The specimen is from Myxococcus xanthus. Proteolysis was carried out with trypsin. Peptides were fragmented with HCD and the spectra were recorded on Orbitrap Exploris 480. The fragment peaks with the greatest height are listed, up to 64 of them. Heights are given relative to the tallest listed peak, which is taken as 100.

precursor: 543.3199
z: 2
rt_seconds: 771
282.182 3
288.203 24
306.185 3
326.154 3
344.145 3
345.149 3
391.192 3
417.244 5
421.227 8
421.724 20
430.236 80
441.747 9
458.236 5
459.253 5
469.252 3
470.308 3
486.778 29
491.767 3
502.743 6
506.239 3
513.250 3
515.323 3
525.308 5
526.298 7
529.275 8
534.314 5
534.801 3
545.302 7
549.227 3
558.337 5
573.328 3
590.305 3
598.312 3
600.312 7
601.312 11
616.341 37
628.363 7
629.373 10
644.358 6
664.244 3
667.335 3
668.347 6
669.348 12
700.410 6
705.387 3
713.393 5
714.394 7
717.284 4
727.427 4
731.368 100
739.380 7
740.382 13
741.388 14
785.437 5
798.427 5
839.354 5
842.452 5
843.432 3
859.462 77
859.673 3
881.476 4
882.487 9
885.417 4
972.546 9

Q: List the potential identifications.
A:
1. LLKDAQELR, secure, 99%

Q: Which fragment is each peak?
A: 288.20 is y2; 417.24 is y3; 545.30 is y4; 616.34 is y5; 731.37 is y6; 859.46 is y7; 430.24 is y7^2+; 972.55 is y8; 486.78 is y8^2+; 798.43 is b7; 421.23 is y7-H2O^2+; 421.72 is y7-NH3^2+; 534.31 is p-H2O^2+; 534.80 is p-NH3^2+

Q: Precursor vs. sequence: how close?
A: Expected m/z 543.3193; deviation +1.1 ppm.

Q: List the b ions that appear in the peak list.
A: b7.